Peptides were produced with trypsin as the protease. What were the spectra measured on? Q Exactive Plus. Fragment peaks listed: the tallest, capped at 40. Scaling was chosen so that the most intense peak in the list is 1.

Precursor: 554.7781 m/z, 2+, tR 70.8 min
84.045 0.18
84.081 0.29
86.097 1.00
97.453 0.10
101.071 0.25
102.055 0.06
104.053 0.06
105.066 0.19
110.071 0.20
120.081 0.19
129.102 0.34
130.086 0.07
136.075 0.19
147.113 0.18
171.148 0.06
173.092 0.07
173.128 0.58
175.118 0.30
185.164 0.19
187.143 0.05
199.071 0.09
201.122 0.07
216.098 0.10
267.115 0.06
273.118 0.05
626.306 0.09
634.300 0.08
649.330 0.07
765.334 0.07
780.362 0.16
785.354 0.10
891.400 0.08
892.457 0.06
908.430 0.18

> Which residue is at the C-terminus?
It is arginine (R).

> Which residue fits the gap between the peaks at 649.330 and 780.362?
A gap of 131.032 fits methionine (M), residue mass 131.040.

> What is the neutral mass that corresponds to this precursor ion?
It comes to 1107.542 Da, via (m/z − 1.00728) × 2.

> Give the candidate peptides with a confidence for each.
TVQMIMETR (confidence 98%)

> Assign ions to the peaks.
[(84.045, "immonium E-H2O"), (86.097, "immonium L/I"), (101.071, "immonium Q"), (102.055, "immonium E"), (104.053, "immonium M"), (173.128, "a2"), (175.118, "y1"), (201.122, "b2"), (649.330, "y5"), (780.362, "y6"), (891.400, "y7-NH3"), (908.430, "y7")]

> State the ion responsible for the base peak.
At m/z 86.097: immonium L/I, corresponding to the immonium ion of leucine or isoleucine.